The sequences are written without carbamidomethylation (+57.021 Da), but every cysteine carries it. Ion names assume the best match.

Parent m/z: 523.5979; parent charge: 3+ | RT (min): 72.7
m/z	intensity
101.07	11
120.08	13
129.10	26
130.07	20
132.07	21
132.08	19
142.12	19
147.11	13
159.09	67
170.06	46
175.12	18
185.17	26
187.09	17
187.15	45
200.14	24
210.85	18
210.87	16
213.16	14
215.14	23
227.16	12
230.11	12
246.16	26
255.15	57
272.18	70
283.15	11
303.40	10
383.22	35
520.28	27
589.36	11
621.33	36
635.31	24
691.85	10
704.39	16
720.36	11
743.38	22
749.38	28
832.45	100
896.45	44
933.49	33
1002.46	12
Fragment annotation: 175.12 y1 +R, 246.16 y2 +A, 383.22 y3 +H, 520.28 y4 +H, 621.33 y5 +T, 749.38 y6 +Q, 896.45 y7 +F, 635.31 y11^2, 691.85 y12^2 +L, 272.18 a2, 101.07 immonium Q, 120.08 immonium F, 159.09 immonium W
Peptide call: WLGSTQFQTHHAR
Confidence: 99%
Modifications: none
Molecular formula: C70H101N23O19
Calculated monoisotopic mass: 1567.7644 Da
Backbone bonds with an ion: 9 of 12
Source protein: Aminopeptidase (Dmel\CG31198, Q8IN25)
Residues: 176-188
Taxon: Drosophila melanogaster
Precursor neutral mass: 1567.772 Da
Order not fixed by the main ion series: G3-Q6
Looks chimeric with: LTGADVELTK [z=2] - 147.11 y1, 215.14 b2, 589.36 y5, 704.39 y6, 832.45 y8, 933.49 y9

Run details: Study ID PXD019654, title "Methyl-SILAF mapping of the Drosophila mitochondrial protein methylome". Species of origin: Drosophila melanogaster. Digestion enzyme: trypsin. Fragmentation technique: HCD.